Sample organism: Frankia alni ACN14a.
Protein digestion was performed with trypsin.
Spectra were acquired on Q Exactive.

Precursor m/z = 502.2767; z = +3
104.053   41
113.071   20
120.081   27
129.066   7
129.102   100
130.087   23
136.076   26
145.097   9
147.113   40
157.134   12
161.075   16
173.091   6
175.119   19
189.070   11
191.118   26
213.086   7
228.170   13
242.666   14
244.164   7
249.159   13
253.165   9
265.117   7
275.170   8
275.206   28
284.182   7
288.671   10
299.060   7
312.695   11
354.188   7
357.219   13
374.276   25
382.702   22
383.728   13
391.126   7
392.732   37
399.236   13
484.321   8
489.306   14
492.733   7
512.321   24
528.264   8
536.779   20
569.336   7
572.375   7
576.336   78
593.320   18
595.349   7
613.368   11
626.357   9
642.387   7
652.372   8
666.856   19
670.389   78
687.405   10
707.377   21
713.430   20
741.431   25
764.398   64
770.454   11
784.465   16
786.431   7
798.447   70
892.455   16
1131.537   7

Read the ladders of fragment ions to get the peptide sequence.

Precursor m/z = 502.2767, charge = 3+, neutral mass = 1503.808 Da.

y ladder from the C-terminus, baseline water + proton = 19.018:
y1 147.113: +128.095 = K
y2 275.206: +128.093 = K
y3 374.276: +99.070 = V
y4 489.306: +115.030 = D
y5 576.336: +87.030 = S
y6 707.377: +131.041 = M
y7 764.398: +57.021 = G
y? 892.455: +128.057 = possibly Q, or A + G
From the last y ion to the whole peptide (MH+): 612.36 = an unassigned stretch

From the N-terminus, the b series, with one proton (1.007) as its origin:
b? 399.236: +398.229 = an unassigned stretch
b? 512.321: +113.085 = L/I
b? 613.368: +101.047 = T
b? 670.389: +57.021 = G
b? 741.431: +71.042 = A
b? 798.447: +57.016 = G
b? 1131.537: +333.090 = an unassigned stretch
Spacing between the final b ion and MH+ minus water: 355.27 = an unassigned stretch

Partial sequence: (398.229 Da)LTGAGMSDVKK. Mass does not tell L from I, so L stands for either.

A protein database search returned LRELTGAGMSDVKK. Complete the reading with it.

398.229: LRE, 398.228 by calculation
Whole peptide: calculated 1503.808 Da, measured 1503.808.

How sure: 0.99
Fragment matches:
mz,ion
104.053,Imm-M
129.066,internal-GA
129.102,y1-H2O
130.087,y1-NH3
147.113,y1
161.075,internal-GM-CO
189.070,internal-GM
191.118,b3-H2O²⁺
228.170,internal-VK
253.165,b2-NH3
275.206,y2
288.671,y5²⁺
354.188,y6²⁺
374.276,y3
382.702,y7²⁺
391.126,internal-GMSD
399.236,b3
484.321,a4
489.306,y4
512.321,b4
576.336,y5
613.368,b5
652.372,b6-H2O
670.389,b6
707.377,y6
713.430,a7
741.431,b7
764.398,y7
770.454,a8
798.447,b8
892.455,y9
1131.537,b11